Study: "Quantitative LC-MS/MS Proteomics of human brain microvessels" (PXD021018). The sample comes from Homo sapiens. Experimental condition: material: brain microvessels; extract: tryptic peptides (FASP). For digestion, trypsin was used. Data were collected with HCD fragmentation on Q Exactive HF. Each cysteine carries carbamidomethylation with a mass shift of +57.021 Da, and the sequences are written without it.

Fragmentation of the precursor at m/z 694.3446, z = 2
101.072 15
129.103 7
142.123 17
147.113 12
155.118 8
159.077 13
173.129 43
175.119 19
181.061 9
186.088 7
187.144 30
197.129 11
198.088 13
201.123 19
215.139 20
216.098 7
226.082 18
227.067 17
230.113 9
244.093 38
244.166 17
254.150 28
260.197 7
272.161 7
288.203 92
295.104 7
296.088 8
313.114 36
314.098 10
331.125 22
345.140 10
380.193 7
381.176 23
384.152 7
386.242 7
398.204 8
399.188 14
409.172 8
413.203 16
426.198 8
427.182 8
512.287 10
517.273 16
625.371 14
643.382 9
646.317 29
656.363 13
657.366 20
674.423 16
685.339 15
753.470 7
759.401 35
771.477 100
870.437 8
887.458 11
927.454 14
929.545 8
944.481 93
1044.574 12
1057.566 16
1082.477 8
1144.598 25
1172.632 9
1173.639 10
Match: QDSIGQLENDLR [0.99]
PTMs: none
Calculated mass: 1386.6739 Da
Precursor mass error: +0.5 ppm
Matched intensity: 53%
Cleavages seen: 9 of 11
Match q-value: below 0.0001
Protein match: Alpha-internexin (INA, Q16352)
Protein positions: 355-366
Protein's organism: Homo sapiens
Observed mass: 1386.675 Da
Termini: one end was not made by the enzyme
Identified fragments:
- 944.481: y(8)
- 288.203: y(2)
- 173.129: internal SI-CO
- 244.093: b(2)
- 313.114: b(3)-H2O
- 759.401: y(6)
- 646.317: y(5)
- 1144.598: y(10)
- 331.125: b(3)
- 175.119: y(1)
- 201.123: internal SI
- 226.082: b(2)-H2O
- 227.067: b(2)-NH3
- 1057.566: y(9)
- 517.273: y(4)
- 685.339: p-H2O^2
- 101.072: a(1)
- 927.454: y(8)-NH3
- 887.458: y(7)
- 314.098: b(3)-NH3
- 426.198: b(4)-H2O
- 1082.477: b(10)-H2O
- 427.182: b(4)-NH3
- 870.437: y(7)-NH3
- 216.098: a(2)
- 186.088: internal GQ